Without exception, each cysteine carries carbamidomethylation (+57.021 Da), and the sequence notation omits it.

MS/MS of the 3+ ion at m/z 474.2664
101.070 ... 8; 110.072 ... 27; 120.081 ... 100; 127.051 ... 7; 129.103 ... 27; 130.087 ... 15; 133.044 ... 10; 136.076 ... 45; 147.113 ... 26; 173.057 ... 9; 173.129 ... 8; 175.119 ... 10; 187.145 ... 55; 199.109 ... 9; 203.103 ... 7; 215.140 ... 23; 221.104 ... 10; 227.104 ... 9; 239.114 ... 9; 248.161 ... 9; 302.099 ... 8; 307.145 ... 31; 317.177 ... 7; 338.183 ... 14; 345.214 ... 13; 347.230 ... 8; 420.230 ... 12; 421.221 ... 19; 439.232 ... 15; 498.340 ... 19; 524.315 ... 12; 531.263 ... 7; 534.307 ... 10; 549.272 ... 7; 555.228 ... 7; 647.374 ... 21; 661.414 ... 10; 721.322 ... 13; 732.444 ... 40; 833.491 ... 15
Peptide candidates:
1. IGNVNYLGSGVSIK: 60%
Fragment matches: immonium Y = 136.076 | y1-18 = 129.103 | y1 = 147.113 | y4-17^2+ = 215.140 | y7 = 647.374 | y1-17 = 130.087 | y3 = 347.230
Likely co-fragmented peptide: SLHTLFGDELCK [z=3] - y2 = 307.145 | b3 = 338.183 | y3 = 420.230 | b4 = 439.232 | y4 = 549.272 | y6 = 721.322

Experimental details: Sample conditions: organism: Treponema sp. T19; material: cell pellet. Digestion: trypsin. The data come from Q Exactive.